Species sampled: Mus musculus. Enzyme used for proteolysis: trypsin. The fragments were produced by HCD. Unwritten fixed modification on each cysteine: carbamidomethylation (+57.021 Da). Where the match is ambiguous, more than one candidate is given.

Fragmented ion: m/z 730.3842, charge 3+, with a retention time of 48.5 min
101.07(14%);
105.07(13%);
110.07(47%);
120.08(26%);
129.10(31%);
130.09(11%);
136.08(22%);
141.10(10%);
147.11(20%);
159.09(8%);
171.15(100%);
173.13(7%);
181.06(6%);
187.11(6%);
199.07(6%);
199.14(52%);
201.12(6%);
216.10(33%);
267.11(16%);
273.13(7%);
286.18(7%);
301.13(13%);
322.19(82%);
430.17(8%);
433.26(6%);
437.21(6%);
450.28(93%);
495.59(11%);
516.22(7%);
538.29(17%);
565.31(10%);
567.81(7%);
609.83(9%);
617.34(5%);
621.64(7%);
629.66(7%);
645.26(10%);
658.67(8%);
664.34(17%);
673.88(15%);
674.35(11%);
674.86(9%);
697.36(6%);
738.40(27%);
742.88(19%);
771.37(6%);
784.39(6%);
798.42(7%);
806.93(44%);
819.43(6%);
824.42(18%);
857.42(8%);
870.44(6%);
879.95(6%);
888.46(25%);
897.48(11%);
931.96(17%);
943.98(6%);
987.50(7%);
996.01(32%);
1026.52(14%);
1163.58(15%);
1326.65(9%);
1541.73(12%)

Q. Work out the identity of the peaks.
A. 101.07 immonium Q, 110.07 immonium H, 120.08 immonium F, 129.10 y1-18, 130.09 y1-17, 136.08 immonium Y, 147.11 y1, 171.15 a2, 187.11 int. VS, 199.14 b2, 216.10 int. SQ, 267.11 int. HE, 273.13 int. YH-28, 286.18 b3, 301.13 int. YH, 430.17 int. YHE, 433.26 y3-17, 450.28 y3, 516.22 int. SQYH, 565.31 y4, 567.81 y9^2, 617.34 y10^2, 664.34 y16^3, 673.88 y11^2, 697.36 y17^3, 738.40 y12^2, 798.42 y13-17^2, 806.93 y13^2, 870.44 b15^2, 879.95 y14-17^2, 888.46 y14^2, 943.98 b16^2, 987.50 y16-17^2, 996.01 y16^2

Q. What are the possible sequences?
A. VVSQYHELVVQARDDFRK
Confidence: 0.99
Close rivals: none